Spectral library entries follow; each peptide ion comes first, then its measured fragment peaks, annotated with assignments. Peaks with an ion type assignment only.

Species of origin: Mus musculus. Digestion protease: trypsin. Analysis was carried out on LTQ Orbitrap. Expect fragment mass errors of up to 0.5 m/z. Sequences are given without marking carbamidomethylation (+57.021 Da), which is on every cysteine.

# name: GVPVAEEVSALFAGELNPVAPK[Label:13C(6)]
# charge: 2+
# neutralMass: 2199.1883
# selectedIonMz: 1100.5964
| m/z | Abundance | annotation |
| :-: | :-: | :-: |
| 1951.1 | 100 | b20 |
| 1683.7 | 81 | b17 |
| 1879.8 | 79 | b19 |
| 930.6 | 76 | y9 |
| 1952.0 | 61 | b20 iso1 |
| 1569.6 | 61 | b16 |
| 1148.6 | 48 | y11 |
| 1270.6 | 44 | b13 |
| 517.5 | 39 | y5 |
| 1001.5 | 38 | y10 |
| 1052.5 | 34 | b11 |
| 631.6 | 33 | y12++ or y6 |
| 1570.7 | 32 | b16 iso1 |
| 1456.5 | 29 | b15 |
| 1880.7 | 27 | b19 iso1 |
| 1199.7 | 25 | b12 |
| 868.6 | 22 | b9 |
| 931.6 | 21 | y9 iso1 |
| 744.7 | 19 | y7 |
| 939.5 | 18 | b10 |
| 1261.8 | 16 | y12 |
| 873.6 | 16 | y8 |
| 1271.6 | 16 | b13 iso1 |
| 1684.8 | 15 | b17 iso1 |
| 1002.5 | 15 | y10 iso1 |
| 1149.8 | 14 | y11 iso1 |
| 1501.9 | 13 | y15-NH3 |
| 1419.6 | 13 | y14 |
| 1130.7 | 12 | y11-H2O |
| 682.4 | 12 | b7 |
| 1034.6 | 11 | b11-H2O |
| 1934.0 | 11 | b20-NH3 |
Match confidence: very high, 99%

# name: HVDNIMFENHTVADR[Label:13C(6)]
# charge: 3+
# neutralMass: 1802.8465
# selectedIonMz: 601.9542
| m/z | Abundance | annotation |
| :-: | :-: | :-: |
| 784.6 | 100 | y13++ |
| 834.1 | 39 | y14++ |
| 812.6 | 35 | b14++ |
| 567.4 | 31 | y5 |
| 710.3 | 21 | b6 |
| 775.3 | 20 | y13-H2O++ |
| 727.0 | 16 | y12++ |
| 579.3 | 16 | b5 |
| 803.7 | 15 | b14-H2O++ or b14-NH3++ |
| 466.5 | 15 | y4 |
| 237.2 | 13 | b2 |
| 825.3 | 13 | y14-H2O++ or y14-NH3++ |
| 670.0 | 13 | y11++ or b11++ |
| 619.5 | 11 | b10++ |
| 704.3 | 10 | y6 |
| 818.5 | 10 | y7 |
| 409.7 | 9 | y7++ |
| 181.1 | 9 | y1 |
| 986.4 | 9 | b8 |
| 547.8 | 8 | y9++ |
| 1100.5 | 8 | b9 |
| 947.6 | 7 | y8 |
| 209.1 | 7 | a2 |
| 613.4 | 7 | y10++ |
| 711.4 | 6 | b6 iso1 |
| 367.2 | 6 | y3 |
| 1094.6 | 6 | y9 |
| 719.5 | 6 | b12++ |
| 857.4 | 5 | b7 |
| 334.2 | 5 | b3-H2O |
| 1225.5 | 4 | y10 |
Match confidence: very high, 99%

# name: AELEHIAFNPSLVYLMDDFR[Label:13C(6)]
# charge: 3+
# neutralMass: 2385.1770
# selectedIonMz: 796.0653
| m/z | Abundance | annotation |
| :-: | :-: | :-: |
| 915.3 | 100 | b16++ |
| 689.3 | 86 | y5 |
| 965.4 | 84 | y7 |
| 849.4 | 84 | b15++ |
| 558.3 | 75 | y4 |
| 711.4 | 73 | b13++ |
| 1064.5 | 45 | y8 |
| 1103.4 | 25 | b19++ |
| 661.8 | 24 | b12++ |
| 1030.0 | 16 | b18++ |
| 690.3 | 12 | y5 iso1 |
| 1025.6 | 12 | b9 |
| 681.5 | 11 | y11++ |
| 443.3 | 11 | y3 or b4 |
| 1065.7 | 11 | y8 iso1 |
| 966.5 | 11 | y7 iso1 |
Match confidence: very high, 99%